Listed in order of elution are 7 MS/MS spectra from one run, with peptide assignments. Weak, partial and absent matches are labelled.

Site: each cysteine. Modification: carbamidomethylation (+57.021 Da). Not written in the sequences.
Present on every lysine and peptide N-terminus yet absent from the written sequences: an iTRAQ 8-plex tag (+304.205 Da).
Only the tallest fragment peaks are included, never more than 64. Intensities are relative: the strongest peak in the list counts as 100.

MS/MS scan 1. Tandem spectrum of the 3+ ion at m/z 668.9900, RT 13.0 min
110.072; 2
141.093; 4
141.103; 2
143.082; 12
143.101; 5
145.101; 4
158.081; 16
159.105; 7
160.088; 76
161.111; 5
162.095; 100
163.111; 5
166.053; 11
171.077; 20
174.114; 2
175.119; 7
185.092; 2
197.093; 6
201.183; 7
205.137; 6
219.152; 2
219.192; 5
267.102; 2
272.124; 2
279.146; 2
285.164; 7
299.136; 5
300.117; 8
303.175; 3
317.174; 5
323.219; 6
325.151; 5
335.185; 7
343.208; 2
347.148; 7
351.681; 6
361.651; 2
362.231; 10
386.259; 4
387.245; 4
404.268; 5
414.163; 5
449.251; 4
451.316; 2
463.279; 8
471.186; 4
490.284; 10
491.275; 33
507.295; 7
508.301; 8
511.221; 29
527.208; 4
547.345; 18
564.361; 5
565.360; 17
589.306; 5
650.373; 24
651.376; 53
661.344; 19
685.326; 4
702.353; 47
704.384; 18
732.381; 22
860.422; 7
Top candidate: GEP[+15.9949]GAP[+15.9949]GENGTP[+15.9949]GQTGAR
Confidence in the match: 75%
Runners-up: -
Fragment ions: 175.119 -> y1+ | 272.124 -> int(GTP[+15.9949]) | 285.164 -> y3-H2O+ | 299.136 -> int(P[+15.9949]GQ) | 300.117 -> int(EP[+15.9949]G) | 303.175 -> y3+ | 351.681 -> y7++ | 362.231 -> b1+ | 414.163 -> int(P[+15.9949]GEN) | 463.279 -> a2+ | 471.186 -> int(P[+15.9949]GENG) | 491.275 -> b2+ | 589.306 -> y6+ | 661.344 -> b4+ | 685.326 -> y7-NH3+ | 702.353 -> y7+ | 704.384 -> a5+ | 732.381 -> b5+ | 860.422 -> y9+

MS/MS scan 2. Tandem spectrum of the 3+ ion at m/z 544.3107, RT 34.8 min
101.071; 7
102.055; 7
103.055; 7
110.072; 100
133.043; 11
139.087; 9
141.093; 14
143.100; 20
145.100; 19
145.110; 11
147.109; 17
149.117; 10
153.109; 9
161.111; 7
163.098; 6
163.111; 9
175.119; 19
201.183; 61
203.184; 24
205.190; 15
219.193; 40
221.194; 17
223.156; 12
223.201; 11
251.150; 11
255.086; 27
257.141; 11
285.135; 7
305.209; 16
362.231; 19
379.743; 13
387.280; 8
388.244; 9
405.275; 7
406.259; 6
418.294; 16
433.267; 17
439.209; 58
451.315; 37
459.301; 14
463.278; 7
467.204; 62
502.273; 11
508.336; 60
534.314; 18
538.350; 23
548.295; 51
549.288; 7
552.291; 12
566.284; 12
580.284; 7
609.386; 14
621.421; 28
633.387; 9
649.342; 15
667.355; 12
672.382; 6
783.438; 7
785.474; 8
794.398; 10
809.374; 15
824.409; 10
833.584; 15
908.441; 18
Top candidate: TCLDNLASK picked at isotope +1
Confidence in the match: 90%
Runners-up: -
Matched intensity: 13%; Protein's organism: Homo sapiens; Residues the ladder does not order: L3-D4
Fragment ions: 133.043 -> imm. C(cam) | 305.209 -> intact tag | 406.259 -> b1+ | 451.315 -> y1+ | 538.350 -> y2+ | 566.284 -> b2+ | 609.386 -> y3+ | 794.398 -> b4+ | 908.441 -> b5+

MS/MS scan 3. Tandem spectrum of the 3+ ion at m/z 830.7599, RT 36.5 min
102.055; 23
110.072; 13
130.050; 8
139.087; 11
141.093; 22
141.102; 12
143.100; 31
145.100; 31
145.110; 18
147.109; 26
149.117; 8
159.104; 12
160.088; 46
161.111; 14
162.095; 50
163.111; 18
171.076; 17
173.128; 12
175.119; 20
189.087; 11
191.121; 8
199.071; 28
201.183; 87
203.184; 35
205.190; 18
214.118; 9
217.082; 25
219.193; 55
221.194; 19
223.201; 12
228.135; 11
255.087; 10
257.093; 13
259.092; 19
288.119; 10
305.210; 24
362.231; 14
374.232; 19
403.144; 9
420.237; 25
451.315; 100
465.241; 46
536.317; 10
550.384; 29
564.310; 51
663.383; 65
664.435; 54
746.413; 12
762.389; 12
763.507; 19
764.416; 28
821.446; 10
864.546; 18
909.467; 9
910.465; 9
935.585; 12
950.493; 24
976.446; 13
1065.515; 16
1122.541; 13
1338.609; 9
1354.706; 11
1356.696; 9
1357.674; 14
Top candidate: CVVTGEDGSESEATVNVK picked at isotope +1
Confidence in the match: 99%
Runners-up: -
Matched intensity: 40%; Protein's organism: Homo sapiens; Residues the ladder does not order: S9-E10, S11-E12
Fragment ions: 102.055 -> imm. E | 288.119 -> int(TGE) | 305.210 -> intact tag | 403.144 -> int(TGED) | 451.315 -> y1+ | 465.241 -> b1+ | 536.317 -> a2+ | 550.384 -> y2+ | 564.310 -> b2+ | 663.383 -> b3+ | 664.435 -> y3+ | 746.413 -> b4-H2O+ | 763.507 -> y4+ | 764.416 -> b4+ | 821.446 -> b5+ | 864.546 -> y5+ | 935.585 -> y6+ | 950.493 -> b6+ | 1065.515 -> b7+ | 1122.541 -> b8+ | 1338.609 -> b10+

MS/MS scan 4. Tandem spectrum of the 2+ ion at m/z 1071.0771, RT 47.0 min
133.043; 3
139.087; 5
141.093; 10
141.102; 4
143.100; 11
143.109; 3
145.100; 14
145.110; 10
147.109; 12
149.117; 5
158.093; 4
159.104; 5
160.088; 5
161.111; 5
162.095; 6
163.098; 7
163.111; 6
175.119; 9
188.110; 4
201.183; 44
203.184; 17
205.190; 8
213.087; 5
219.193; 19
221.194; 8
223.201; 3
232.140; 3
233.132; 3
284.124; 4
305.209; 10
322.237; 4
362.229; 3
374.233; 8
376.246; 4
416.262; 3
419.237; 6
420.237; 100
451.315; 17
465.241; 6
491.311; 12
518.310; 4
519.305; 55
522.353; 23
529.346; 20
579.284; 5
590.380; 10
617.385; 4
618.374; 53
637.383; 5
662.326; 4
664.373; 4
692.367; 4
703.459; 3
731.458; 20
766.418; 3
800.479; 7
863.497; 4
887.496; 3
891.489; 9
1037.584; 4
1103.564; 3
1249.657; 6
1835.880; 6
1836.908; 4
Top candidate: DVVICPDASLEDAK picked at isotope +1
Confidence in the match: 99%
Runners-up: -
Matched intensity: 52%; Protein's organism: Homo sapiens; Residues the ladder does not order: P6-D7, A8-L10
Fragment ions: 133.043 -> imm. C(cam) | 213.087 -> int(PD) | 284.124 -> int(PDA) | 305.209 -> intact tag | 420.237 -> b1+ | 451.315 -> y1+ | 491.311 -> a2+ | 519.305 -> b2+ | 522.353 -> y2+ | 590.380 -> a3+ | 618.374 -> b3+ | 637.383 -> y3+ | 703.459 -> a4+ | 731.458 -> b4+ | 766.418 -> y4+ | 863.497 -> a5+ | 891.489 -> b5+ | 1037.584 -> y7+ | 1103.564 -> b7+ | 1249.657 -> y9+

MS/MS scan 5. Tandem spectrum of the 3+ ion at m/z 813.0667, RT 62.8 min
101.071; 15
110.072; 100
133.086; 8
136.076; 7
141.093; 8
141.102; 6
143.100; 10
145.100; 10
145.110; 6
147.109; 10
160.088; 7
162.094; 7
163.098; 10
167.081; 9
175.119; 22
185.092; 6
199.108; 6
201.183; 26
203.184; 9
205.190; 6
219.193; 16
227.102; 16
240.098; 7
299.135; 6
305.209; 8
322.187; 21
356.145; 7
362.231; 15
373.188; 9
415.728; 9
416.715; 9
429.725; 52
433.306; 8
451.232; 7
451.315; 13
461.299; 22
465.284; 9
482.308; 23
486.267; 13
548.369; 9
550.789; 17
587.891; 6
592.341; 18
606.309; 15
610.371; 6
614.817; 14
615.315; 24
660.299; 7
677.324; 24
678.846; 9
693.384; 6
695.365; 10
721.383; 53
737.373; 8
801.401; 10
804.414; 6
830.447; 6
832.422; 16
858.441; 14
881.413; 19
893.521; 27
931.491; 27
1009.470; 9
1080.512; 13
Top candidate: GVMEHLEQQAQGFPEEFR picked at isotope +1
Confidence in the match: 99%
Runners-up: -
Matched intensity: 60%; Protein's organism: Homo sapiens; Residues the ladder does not order: G12-F13, P14-E15
Fragment ions: 101.071 -> imm. Q | 110.072 -> imm. H | 175.119 -> y1+ | 199.108 -> int(PE-CO) | 227.102 -> int(PE) | 305.209 -> intact tag | 322.187 -> y2+ | 356.145 -> int(PEE) | 362.231 -> b1+ | 429.725 -> b5++ | 433.306 -> a2+ | 451.232 -> y3+ | 461.299 -> b2+ | 486.267 -> b6++ | 550.789 -> b7++ | 592.341 -> b3+ | 606.309 -> b8-NH3++ | 614.817 -> b8++ | 615.315 -> b8++ 13C | 660.299 -> y5-NH3+ | 677.324 -> y5+ | 678.846 -> b9++ | 693.384 -> a4+ | 721.383 -> b4+ | 830.447 -> a5+ | 858.441 -> b5+ | 881.413 -> y7+ | 1009.470 -> y8+ | 1080.512 -> y9+

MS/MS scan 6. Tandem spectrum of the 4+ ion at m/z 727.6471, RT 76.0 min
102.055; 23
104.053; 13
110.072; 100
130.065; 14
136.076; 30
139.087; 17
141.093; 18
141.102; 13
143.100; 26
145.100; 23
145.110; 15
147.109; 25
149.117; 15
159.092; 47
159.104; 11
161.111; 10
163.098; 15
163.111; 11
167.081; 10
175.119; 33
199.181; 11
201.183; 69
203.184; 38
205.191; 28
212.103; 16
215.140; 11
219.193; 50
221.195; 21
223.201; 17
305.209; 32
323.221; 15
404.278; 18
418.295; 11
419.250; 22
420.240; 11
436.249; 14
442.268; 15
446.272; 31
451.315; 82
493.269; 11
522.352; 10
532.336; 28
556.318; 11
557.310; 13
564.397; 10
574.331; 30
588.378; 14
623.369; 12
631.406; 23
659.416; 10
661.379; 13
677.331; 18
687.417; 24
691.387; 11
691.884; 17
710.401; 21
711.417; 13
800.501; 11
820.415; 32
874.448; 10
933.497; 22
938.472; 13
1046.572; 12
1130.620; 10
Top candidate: MGPTELLIEMEDWKGDK picked at isotope +3
Confidence in the match: 99%
Runners-up: -
Matched intensity: 22%; Protein's organism: Homo sapiens; Residues the ladder does not order: P3-T4, I8-K14, G15-D16
Fragment ions: 102.055 -> imm. E | 104.053 -> imm. M | 159.092 -> imm. W | 305.209 -> intact tag | 436.249 -> b1+ | 451.315 -> y1+ | 493.269 -> b2+ | 623.369 -> y3+ | 691.387 -> b4+ | 820.415 -> b5+ | 933.497 -> b6+ | 1046.572 -> b7+

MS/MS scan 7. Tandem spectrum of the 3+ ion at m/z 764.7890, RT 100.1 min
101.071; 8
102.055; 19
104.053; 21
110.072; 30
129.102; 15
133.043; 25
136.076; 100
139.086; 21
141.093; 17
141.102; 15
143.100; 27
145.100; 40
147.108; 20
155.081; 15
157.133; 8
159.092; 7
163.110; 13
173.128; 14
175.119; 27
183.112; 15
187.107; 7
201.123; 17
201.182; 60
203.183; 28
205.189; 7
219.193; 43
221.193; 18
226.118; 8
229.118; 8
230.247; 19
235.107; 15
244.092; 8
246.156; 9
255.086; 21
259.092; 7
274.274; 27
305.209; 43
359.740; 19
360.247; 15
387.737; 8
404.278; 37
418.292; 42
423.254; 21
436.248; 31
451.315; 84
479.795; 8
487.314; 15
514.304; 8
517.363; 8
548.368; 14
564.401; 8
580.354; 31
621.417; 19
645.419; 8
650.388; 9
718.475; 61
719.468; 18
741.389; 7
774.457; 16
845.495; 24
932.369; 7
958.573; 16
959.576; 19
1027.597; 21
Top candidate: VLQEALCVISGVPGLK picked at isotope +1
Confidence in the match: 99%
Runners-up: -
Matched intensity: 30%; Protein's organism: Homo sapiens; Residues the ladder does not order: C7-V12
Fragment ions: 101.071 -> imm. Q | 102.055 -> imm. E | 133.043 -> imm. C(cam) | 305.209 -> intact tag | 359.740 -> y4++ | 404.278 -> b1+ | 451.315 -> y1+ | 517.363 -> b2+ | 564.401 -> y2+ | 621.417 -> y3+ | 645.419 -> b3+ | 718.475 -> y4+ | 774.457 -> b4+ | 845.495 -> b5+ | 958.573 -> b6+ | 959.576 -> b6+ 13C

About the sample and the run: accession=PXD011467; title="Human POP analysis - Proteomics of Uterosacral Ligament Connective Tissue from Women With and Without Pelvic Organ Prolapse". The sample material stems from Homo sapiens. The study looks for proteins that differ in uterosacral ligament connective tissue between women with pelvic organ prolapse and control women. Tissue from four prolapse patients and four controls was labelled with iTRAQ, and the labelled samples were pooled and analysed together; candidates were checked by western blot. Sample details: material: uterosacral ligament connective tissue. Digestion: trypsin. Mass spectrometer used: Q Exactive.